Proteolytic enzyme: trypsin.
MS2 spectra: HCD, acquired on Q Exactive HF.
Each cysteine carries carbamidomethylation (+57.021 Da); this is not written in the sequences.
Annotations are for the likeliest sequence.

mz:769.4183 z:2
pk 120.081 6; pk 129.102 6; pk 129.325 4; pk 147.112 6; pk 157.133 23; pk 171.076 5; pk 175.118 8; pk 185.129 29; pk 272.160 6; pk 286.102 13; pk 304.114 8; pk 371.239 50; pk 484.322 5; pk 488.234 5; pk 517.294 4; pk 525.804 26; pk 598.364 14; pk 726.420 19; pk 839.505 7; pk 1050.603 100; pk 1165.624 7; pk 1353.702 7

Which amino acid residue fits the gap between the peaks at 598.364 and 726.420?
The difference is 128.056, which corresponds to glutamine (Q), residue mass 128.059.

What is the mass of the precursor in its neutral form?
M = (m/z − 1.00728) × 2 = 1536.822 Da.

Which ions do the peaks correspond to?
y1	175.118
y3	371.239
y4	484.322
y5	598.364
y6	726.420
y7	839.505
y9	1050.603
y9++	525.804
y10	1165.624
y12	1353.702
b2	185.129
b3	272.160
b5	488.234
y9-NH3++	517.294
a2	157.133
internal STD-H2O	286.102
internal STD	304.114

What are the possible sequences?
  LASTDPNLQNIPVR (99%)

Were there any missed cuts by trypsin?
No.

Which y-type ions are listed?
y1, y3, y4, y5, y6, y7, y9, y10 and y12.

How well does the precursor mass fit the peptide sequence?
The calculated m/z comes out at 769.4203, for an error of -2.6 ppm.